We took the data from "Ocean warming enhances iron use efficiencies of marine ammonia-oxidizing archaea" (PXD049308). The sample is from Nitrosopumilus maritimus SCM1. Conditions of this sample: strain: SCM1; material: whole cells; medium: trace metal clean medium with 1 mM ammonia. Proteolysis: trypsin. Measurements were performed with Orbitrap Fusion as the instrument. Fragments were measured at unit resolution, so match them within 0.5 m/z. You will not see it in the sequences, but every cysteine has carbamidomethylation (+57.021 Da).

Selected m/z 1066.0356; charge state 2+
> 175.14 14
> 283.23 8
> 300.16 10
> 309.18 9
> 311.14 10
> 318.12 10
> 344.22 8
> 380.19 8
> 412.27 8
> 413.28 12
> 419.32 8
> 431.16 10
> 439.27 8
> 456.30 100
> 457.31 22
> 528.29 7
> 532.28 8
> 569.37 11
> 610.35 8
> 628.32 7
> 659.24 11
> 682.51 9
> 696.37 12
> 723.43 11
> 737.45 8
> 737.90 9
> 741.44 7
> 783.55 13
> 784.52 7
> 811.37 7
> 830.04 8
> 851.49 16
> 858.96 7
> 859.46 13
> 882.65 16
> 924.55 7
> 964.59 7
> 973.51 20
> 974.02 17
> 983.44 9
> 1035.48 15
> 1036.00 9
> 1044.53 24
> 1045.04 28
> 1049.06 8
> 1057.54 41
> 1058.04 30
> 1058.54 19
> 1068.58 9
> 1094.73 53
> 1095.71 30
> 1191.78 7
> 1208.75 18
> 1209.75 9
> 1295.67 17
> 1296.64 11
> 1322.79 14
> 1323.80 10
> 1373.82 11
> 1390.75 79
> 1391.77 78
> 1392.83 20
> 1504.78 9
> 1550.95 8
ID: FYTDTLPLIEENYINTGK
Certainty: 0.90
Lower-ranked matches: -
Chemical formula: C98H147N21O32; Precursor mass error: +2.1 ppm; Backbone bonds with an ion: 7 of 17; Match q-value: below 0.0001; Taxon: Nitrosopumilus maritimus
What each peak is: [(419.32, "y4"), (532.28, "y5"), (1390.75, "y12"), (311.14, "b2"), (412.27, "b3"), (628.32, "b5"), (741.44, "b6"), (1322.79, "b11"), (610.35, "b5-H2O"), (723.43, "b6-H2O"), (283.23, "a2"), (1323.80, "b11 iso1"), (1391.77, "y12 iso1")]